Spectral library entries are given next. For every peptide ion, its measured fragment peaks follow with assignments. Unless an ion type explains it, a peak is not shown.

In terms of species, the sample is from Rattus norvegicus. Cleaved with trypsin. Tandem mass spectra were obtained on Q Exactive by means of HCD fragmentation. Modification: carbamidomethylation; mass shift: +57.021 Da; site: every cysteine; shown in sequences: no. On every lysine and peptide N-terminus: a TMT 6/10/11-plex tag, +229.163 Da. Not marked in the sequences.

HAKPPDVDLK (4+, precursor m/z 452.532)
- (110.071, 4.5) imm. H
- (184.118, 3.6) b1²⁺
- (213.087, 6.9) int PD
- (230.170, 50.0) intact tag
- (265.846, 4.3) b3³⁺
- (310.139, 22.3) int PPD
- (339.233, 4.0) a1
- (359.248, 1.9) y1-NH3
- (367.228, 20.3) b1
- (368.890, 4.0) b6³⁺
- (376.275, 69.4) y1
- (398.265, 100.0) b3²⁺
- (409.207, 1.7) int PPDV
- (410.271, 1.8) a2
- (427.182, 5.1) int PDVD
- (429.301, 4.1) int AK
- (438.265, 14.3) b2
- (446.792, 3.6) b4²⁺
- (489.359, 34.9) y2
- (506.795, 2.1) y7²⁺
- (524.234, 10.9) int PPDVD
- (552.831, 47.4) b6²⁺
- (586.375, 4.6) y3-H2O
- (602.366, 2.7) b7²⁺
- (604.386, 26.9) y3
- (659.879, 12.5) b8²⁺
- (667.395, 3.2) int KPPD
- (703.455, 4.0) y4
- (795.522, 2.4) b3
- (818.479, 2.4) y5
Estimated confidence: very high

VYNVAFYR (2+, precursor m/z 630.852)
- (120.081, 64.6) imm. F
- (136.076, 56.5) imm. Y
- (158.092, 8.2) y1-NH3
- (175.119, 74.5) y1
- (219.111, 5.5) int AF
- (230.170, 100.0) intact tag
- (278.113, 8.7) int YN
- (301.244, 26.5) a1
- (321.156, 9.6) y2-NH3
- (329.238, 26.7) b1
- (492.302, 9.5) b2
- (606.344, 46.9) b3
- (677.420, 12.5) a4
- (705.409, 22.3) b4
- (776.451, 41.6) b5
- (923.515, 8.9) b6
- (932.459, 26.9) y7
Estimated confidence: very high

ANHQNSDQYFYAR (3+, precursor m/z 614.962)
- (101.071, 38.6) imm. Q
- (110.072, 99.8) imm. H
- (112.087, 5.4) imm. R-NH3
- (120.081, 15.6) imm. F
- (136.076, 29.8) imm. Y
- (158.092, 9.2) y1-NH3
- (175.119, 39.2) y1
- (229.130, 10.1) y2-NH3
- (230.170, 17.5) intact tag
- (235.108, 5.8) int YA
- (244.093, 5.0) int DQ
- (246.156, 9.8) y2
- (267.653, 5.0) b3-H2O²⁺
- (268.145, 7.2) b3-NH3²⁺
- (273.213, 5.6) a1
- (276.658, 35.6) b3²⁺
- (283.144, 8.1) int YF-CO
- (301.207, 18.5) b1
- (311.138, 9.0) int YF
- (332.174, 11.1) b4-NH3²⁺
- (340.688, 33.9) b4²⁺
- (387.254, 11.1) a2
- (389.195, 11.5) b5-NH3²⁺
- (392.193, 9.1) y3-NH3
- (397.709, 17.2) b5²⁺
- (409.219, 20.9) y3
- (415.250, 100.0) b2
- (489.733, 4.8) b7-H2O²⁺
- (490.225, 18.1) b7-NH3²⁺
- (498.739, 20.2) b7²⁺
- (524.314, 45.0) a3
- (535.283, 9.9) b3-NH3
- (552.309, 64.1) b3
- (554.256, 8.9) b8-NH3²⁺
- (556.288, 26.5) y4
- (562.768, 12.1) b8²⁺
- (635.785, 5.9) b9-NH3²⁺
- (680.367, 6.7) b4
- (719.351, 30.9) y5
- (830.383, 18.6) y6-NH3
- (847.409, 42.9) y6
- (962.436, 13.7) y7
- (1049.469, 21.1) y8
- (1146.486, 8.8) y9-NH3
- (1163.511, 22.3) y9
- (1274.544, 5.8) y10-NH3
Estimated confidence: very high

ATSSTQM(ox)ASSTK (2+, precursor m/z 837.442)
- (230.170, 37.8) intact tag
- (273.212, 9.6) a1
- (301.207, 13.9) b1
- (358.264, 1.5) y1-H2O
- (374.259, 4.3) a2
- (376.275, 15.1) y1
- (402.254, 9.7) b2
- (460.295, 2.0) y2-NH3
- (461.292, 3.6) a3
- (477.323, 8.5) y2
- (489.286, 9.5) b3
- (548.323, 4.5) a4
- (558.306, 2.2) b4-H2O
- (564.355, 10.4) y3
- (576.318, 9.0) b4
- (649.370, 5.6) a5
- (651.387, 12.4) y4
- (659.355, 5.8) b5-H2O
- (677.366, 9.0) b5
- (722.423, 13.5) y5
- (805.442, 100.0) p-CH4SO²⁺
- (888.460, 9.3) b7-CH4SO
- (933.519, 5.7) y7-CH4SO
- (959.496, 6.8) b8-CH4SO
- (1034.566, 5.0) y8-CH4SO
- (1046.530, 4.8) b9-CH4SO
- (1121.599, 4.4) y9-CH4SO
- (1133.559, 2.4) b10-CH4SO
- (1208.627, 5.2) y10-CH4SO
- (1234.611, 1.7) b11-CH4SO
- (1309.674, 6.3) y11-CH4SO
Estimated confidence: very high

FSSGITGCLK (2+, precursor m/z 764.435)
- (133.043, 1.6) imm. C(cam)
- (230.170, 100.0) intact tag
- (319.108, 1.3) int TGC
- (349.244, 18.8) a1
- (376.276, 34.1) y1
- (377.238, 27.2) b1
- (436.276, 4.7) a2
- (464.271, 17.2) b2
- (489.360, 11.2) y2
- (523.308, 6.8) a3
- (533.293, 1.5) b3-H2O
- (551.302, 10.9) b3
- (608.323, 26.0) b4
- (649.391, 7.8) y3
- (693.414, 13.2) a5
- (706.411, 21.2) y4
- (721.407, 17.5) b5
- (755.428, 7.8) p-H2O²⁺
- (807.459, 28.5) y5
- (822.455, 12.1) b6
- (879.474, 5.3) b7
- (920.545, 6.9) y6
- (977.564, 10.7) y7
- (1011.511, 10.1) a8
- (1039.507, 14.3) b8
- (1064.599, 12.3) y8
- (1124.593, 4.1) a9
- (1133.620, 1.2) y9-H2O
- (1151.628, 25.0) y9
- (1152.601, 9.7) b9
Estimated confidence: very high